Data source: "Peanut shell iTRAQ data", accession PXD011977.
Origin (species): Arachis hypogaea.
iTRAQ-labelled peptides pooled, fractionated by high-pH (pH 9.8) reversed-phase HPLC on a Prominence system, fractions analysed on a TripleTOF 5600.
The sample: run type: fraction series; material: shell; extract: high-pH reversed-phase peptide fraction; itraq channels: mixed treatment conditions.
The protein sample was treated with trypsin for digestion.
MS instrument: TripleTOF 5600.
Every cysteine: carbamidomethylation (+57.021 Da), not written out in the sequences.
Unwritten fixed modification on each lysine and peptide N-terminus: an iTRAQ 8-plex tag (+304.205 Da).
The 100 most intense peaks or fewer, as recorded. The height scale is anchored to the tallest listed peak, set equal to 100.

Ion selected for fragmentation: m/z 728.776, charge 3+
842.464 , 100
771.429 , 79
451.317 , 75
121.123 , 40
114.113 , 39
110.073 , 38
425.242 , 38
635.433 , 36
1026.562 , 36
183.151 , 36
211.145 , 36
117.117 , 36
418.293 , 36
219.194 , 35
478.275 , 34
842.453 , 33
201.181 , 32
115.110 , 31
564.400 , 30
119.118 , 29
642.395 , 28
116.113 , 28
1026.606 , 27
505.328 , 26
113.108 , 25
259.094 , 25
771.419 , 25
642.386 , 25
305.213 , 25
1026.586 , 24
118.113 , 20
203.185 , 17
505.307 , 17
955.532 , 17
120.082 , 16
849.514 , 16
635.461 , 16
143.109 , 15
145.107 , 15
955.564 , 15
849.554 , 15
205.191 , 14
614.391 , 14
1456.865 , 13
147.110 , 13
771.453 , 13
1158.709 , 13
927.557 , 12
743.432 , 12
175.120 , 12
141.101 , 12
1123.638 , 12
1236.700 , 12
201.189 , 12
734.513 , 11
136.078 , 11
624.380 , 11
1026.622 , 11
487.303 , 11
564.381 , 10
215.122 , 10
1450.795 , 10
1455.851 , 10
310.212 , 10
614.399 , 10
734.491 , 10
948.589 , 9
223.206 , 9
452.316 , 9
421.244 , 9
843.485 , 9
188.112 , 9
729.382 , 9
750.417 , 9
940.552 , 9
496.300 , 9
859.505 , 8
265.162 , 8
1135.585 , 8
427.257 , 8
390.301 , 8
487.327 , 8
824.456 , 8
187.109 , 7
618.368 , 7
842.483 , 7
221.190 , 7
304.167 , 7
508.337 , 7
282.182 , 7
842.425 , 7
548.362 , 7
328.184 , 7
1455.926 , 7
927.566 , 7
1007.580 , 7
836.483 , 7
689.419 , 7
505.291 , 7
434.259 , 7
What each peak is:
ion	m/z
b5	842.464
b4	771.429
y1	451.317
reporter	114.113
H immonium	110.073
y3	635.433
reporter	117.117
b1	418.293
b6(2+)	478.275
reporter	115.110
y2	564.400
reporter	119.118
reporter	116.113
b2	505.328
reporter	113.108
b3	642.386
cleaved tag	305.213
b7	1026.586
reporter	118.113
b6	955.564
a3	614.391
a6	927.557
a4	743.432
b8	1123.638
b9	1236.700
y4	734.513
b3-H2O	624.380
b11	1450.795
PLV internal	310.212
y6	948.589
y1 M+1	452.316
LVDV internal	427.257
a1	390.301
b2-H2O	487.327
b5-H2O	824.456
LAP internal	282.182
LVD internal	328.184
Best match: LSHEALAPLVDVALK 0.99
Modifications: only the fixed ones | Elemental formula: C86[13C]14H170N24[15N]2O27 | Calculated mass: 2183.3139 Da | Share of listed intensity explained: 50% | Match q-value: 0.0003 | Protein match: phosphoglucomutase (alpha-D-glucose-1,6-bisphosphate-dependent) (Ahy_A05g022320, A0A444Z2W0) | Observed mass: 2183.306 Da | Order not shown by the fragments: V10-D11